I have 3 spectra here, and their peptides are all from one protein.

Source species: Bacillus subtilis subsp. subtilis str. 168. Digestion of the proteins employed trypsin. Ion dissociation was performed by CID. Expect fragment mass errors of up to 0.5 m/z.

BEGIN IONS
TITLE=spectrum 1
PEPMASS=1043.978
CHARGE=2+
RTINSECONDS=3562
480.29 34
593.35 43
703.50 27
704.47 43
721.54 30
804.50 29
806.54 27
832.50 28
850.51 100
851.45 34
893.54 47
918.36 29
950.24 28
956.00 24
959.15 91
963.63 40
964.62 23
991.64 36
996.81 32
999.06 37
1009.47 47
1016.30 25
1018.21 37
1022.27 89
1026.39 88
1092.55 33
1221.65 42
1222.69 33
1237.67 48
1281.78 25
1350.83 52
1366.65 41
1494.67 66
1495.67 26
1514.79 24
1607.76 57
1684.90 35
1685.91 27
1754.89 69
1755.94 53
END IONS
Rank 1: GIMTGNYEEEIEQLFKGE (confident)
Peak annotations:
  480.29 y4
  593.35 y5
  703.50 y6-H2O
  704.47 y6-NH3
  721.54 y6
  832.50 y7-H2O
  850.51 y7
  851.45 y7 13C
  893.54 y15 2+
  950.24 y16-H2O 2+
  959.15 y16 2+
  963.63 y8
  964.62 y8 13C
  1092.55 y9
  1221.65 y10
  1222.69 y10 13C
  1237.67 b11
  1350.83 y11
  1366.65 b12
  1494.67 b13
  1495.67 b13 13C
  1607.76 b14
  1684.90 y14
  1685.91 y14 13C
  1754.89 b15
  1755.94 b15 13C

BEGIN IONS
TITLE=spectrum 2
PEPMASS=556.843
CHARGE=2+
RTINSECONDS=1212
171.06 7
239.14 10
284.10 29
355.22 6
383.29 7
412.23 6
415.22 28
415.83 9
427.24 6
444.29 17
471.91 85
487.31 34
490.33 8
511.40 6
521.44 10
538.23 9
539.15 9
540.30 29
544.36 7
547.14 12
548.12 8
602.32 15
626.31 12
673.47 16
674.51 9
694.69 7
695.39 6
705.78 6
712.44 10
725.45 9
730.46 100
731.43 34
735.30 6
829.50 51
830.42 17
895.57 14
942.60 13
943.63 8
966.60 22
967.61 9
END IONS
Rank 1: AVIVGADRIAK (confident)
Peak annotations:
  171.06 b2
  284.10 b3
  355.22 a4
  383.29 b4
  412.23 a5
  415.22 y8 2+
  471.91 y9 2+
  487.31 y4
  511.40 b6
  521.44 y10 2+
  602.32 y5
  626.31 b7
  673.47 y6
  674.51 y6 13C
  712.44 y7-H2O
  730.46 y7
  731.43 y7 13C
  829.50 y8
  830.42 y8 13C
  895.57 b9
  942.60 y9
  943.63 y9 13C
  966.60 b10
  967.61 b10 13C

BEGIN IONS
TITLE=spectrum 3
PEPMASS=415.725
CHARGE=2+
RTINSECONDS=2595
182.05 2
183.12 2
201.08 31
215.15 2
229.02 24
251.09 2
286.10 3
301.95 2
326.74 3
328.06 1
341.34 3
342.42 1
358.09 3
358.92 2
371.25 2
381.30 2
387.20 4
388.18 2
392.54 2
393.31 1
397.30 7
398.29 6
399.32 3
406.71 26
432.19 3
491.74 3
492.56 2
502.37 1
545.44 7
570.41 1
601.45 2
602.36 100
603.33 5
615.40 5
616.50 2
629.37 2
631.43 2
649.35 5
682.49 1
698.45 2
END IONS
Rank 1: DLGLHIY (confident)
Peak annotations:
  201.08 a2
  229.02 b2
  286.10 b3
  371.25 a4
  406.71 prec-H2O 2+
  432.19 y3
  545.44 y4
  602.36 y5
  603.33 y5 13C
  649.35 b6

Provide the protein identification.
Methylthioribose-1-phosphate isomerase (mtnA, O31662).

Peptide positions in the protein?
DLGLHIY (184-190), AVIVGADRIAK (234-244), GIMTGNYEEEIEQLFKGE (333-350).

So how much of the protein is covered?
Coverage by residue: 36 of 353 (10%).